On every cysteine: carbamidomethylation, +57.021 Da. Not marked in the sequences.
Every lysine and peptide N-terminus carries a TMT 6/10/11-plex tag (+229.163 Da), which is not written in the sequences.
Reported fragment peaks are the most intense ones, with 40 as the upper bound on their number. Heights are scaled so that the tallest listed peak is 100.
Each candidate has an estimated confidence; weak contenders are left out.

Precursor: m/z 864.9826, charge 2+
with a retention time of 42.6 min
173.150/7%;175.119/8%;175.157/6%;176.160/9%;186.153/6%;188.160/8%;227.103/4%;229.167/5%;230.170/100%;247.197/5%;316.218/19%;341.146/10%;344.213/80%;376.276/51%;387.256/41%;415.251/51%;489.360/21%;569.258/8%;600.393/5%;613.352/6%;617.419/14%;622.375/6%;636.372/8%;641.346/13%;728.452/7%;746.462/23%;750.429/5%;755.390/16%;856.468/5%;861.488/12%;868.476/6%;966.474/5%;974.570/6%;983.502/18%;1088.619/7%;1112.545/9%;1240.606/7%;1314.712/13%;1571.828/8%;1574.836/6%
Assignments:
376.276 → y1
489.360 → y2
617.419 → y3
746.462 → y4
861.488 → y5
974.570 → y6
1088.619 → y7
1314.712 → y9
344.213 → b1
415.251 → b2
641.346 → b4
755.390 → b5
868.476 → b6
983.502 → b7
1112.545 → b8
1240.606 → b9
600.393 → y3-NH3
728.452 → y4-H2O
966.474 → b7-NH3
316.218 → a1
387.256 → a2
613.352 → a4
856.468 → p-NH3++
227.103 → internal PE
341.146 → internal PEN
569.258 → internal PENLD
230.170 → tag ion
Match: NAPENLDEQIK
Estimated probability: 99%
Modified residues: only the fixed ones
Elemental formula: C69[13C]8H127N17[15N]2O25
Intensity explained: 87%
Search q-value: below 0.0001
From protein: Complex I assembly factor ACAD9, mitochondrial (Acad9, Q8JZN5)
Position in protein: 593-603
Protein's organism: Mus musculus
Measured neutral mass: 1727.951 Da
Stretches of unproven order: P3-E4

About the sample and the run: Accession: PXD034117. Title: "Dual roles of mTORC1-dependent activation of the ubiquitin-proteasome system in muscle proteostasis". Organism of origin: Mus musculus. Proteomics of mouse muscle with chronic mTORC1 stimulation through muscle-specific Tsc1 deletion, with or without PKB/Akt stimulation, compared with controls. The study tests how mTORC1 drives ubiquitin-proteasome system stimulation and muscle atrophy. Conditions of this sample: material: skeletal muscle. The protease used was trypsin. Note that the instrument was Q Exactive HF.